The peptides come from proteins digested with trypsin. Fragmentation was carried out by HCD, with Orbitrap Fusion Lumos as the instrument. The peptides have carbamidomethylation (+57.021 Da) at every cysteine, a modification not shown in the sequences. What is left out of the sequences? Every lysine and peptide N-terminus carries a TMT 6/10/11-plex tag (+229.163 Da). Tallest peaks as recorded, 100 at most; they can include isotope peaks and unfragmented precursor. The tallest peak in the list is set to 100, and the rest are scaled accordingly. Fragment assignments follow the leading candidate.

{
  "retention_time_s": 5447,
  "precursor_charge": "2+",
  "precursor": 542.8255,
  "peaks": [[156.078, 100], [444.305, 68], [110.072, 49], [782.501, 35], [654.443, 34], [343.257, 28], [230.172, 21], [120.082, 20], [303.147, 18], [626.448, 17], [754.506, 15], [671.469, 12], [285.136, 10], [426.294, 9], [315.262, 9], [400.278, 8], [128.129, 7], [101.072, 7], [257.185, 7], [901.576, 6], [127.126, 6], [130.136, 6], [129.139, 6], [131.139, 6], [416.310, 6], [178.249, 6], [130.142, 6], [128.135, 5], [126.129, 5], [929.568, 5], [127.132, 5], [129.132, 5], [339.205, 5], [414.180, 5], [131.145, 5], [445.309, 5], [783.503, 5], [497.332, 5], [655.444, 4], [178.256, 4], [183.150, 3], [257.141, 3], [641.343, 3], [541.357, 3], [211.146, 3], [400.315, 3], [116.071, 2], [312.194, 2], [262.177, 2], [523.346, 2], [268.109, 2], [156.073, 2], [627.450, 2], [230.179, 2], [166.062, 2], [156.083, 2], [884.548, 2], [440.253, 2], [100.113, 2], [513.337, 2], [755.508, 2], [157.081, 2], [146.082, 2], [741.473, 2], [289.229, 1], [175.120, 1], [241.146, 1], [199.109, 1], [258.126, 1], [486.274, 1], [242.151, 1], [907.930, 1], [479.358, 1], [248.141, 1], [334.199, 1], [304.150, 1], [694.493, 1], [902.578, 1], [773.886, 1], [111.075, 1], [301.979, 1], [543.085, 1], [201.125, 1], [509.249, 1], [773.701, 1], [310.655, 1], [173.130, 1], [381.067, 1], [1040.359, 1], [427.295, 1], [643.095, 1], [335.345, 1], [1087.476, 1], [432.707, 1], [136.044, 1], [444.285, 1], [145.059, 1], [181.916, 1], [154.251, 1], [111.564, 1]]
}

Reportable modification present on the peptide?
No.

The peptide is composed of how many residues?
It contains 7 residues.

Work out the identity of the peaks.
156.08 [y1], 303.15 [y2], 641.34 [y5], 343.26 [b1], 444.31 [b2], 654.44 [b4], 782.50 [b5], 929.57 [b6], 285.14 [y2-H2O], 414.18 [y3-NH3], 426.29 [b2-H2O], 523.35 [b3-H2O], 315.26 [a1], 416.31 [a2], 626.45 [a4], 754.51 [a5], 901.58 [a6], 183.15 [PL-CO internal], 199.11 [TP internal], 211.15 [PL internal], 242.15 [LQ internal], 312.19 [TPL internal], 339.21 [PLQ internal], 440.25 [TPLQ internal], 486.27 [PLQF internal], 101.07 [imm. Q], 110.07 [imm. H], 120.08 [imm. F], 230.17 [cleaved tag], 126.13 [reporter], 127.13 [reporter], 127.13 [reporter], 128.13 [reporter], 128.14 [reporter], 129.13 [reporter], 129.14 [reporter], 130.14 [reporter], 130.14 [reporter], 131.14 [reporter], 131.15 [reporter], 111.08 [imm. H isotope], 157.08 [y1 isotope], 304.15 [y2 isotope], 427.30 [b2-H2O isotope], 445.31 [b2 isotope], 627.45 [a4 isotope], 655.44 [b4 isotope], 755.51 [a5 isotope], 783.50 [b5 isotope], 902.58 [a6 isotope]

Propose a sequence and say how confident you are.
{"LTPLQFH": "fairly high, 90%"}

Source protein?
Multifunctional fusion protein (msrA, B8FW60), residues 188 to 194.

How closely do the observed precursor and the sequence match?
The computed m/z is 542.8213; the error is therefore +7.8 ppm.

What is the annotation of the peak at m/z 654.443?
The m/z 654.443 peak is b4, meaning the first 4 residues (LTPL), charge 1+.

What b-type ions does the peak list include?
b1, b2, b4, b5 and b6.